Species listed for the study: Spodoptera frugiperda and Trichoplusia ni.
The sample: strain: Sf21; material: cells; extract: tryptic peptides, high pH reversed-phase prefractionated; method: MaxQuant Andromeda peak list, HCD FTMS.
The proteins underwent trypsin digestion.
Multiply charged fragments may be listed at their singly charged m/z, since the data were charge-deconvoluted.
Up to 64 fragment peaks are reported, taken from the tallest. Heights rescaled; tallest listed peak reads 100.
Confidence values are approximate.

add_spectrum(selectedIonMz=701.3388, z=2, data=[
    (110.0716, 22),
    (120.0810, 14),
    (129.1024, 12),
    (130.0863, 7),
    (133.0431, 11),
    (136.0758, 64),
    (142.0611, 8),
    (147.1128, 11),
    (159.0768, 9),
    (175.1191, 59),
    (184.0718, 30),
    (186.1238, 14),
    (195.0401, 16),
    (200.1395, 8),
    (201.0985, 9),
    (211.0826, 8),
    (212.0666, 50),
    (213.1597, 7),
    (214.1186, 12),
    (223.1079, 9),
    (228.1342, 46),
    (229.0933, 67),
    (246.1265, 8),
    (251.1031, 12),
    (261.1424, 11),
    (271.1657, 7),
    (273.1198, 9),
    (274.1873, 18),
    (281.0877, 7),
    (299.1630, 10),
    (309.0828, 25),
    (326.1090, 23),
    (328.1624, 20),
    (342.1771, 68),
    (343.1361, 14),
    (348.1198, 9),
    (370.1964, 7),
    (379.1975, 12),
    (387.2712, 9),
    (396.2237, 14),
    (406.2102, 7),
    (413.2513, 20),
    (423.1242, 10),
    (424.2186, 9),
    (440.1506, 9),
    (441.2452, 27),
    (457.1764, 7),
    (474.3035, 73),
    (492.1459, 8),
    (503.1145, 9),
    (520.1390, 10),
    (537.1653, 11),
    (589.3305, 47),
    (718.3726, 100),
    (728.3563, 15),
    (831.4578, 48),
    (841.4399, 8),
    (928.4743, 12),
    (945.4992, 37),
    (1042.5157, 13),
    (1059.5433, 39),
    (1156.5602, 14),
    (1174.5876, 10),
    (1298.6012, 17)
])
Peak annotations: y1 (175.12), y2 (274.19), y3 (387.27), y4 (474.30), y5 (589.33), y6 (718.37), y7 (831.46), y8 (945.50), y9 (1059.54), b2 (229.09), b3 (343.14), b4 (457.18), y8-NH3 (928.47), y9-NH3 (1042.52), y10-NH3 (1156.56), b2-H2O (211.08), b2-NH3 (212.07), b3-NH3 (326.11), b4-NH3 (440.15), a2 (201.10), int NI-CO (200.14), int LV (213.16), int NI (228.13), int NNI (342.18)
Proposed peptide: NNNNNIEDSLVR (99%)
Mods: none
Elemental formula: C55H92N20O23
Precursor error: -1.0 ppm
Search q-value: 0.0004
Observed mass: 1400.663 Da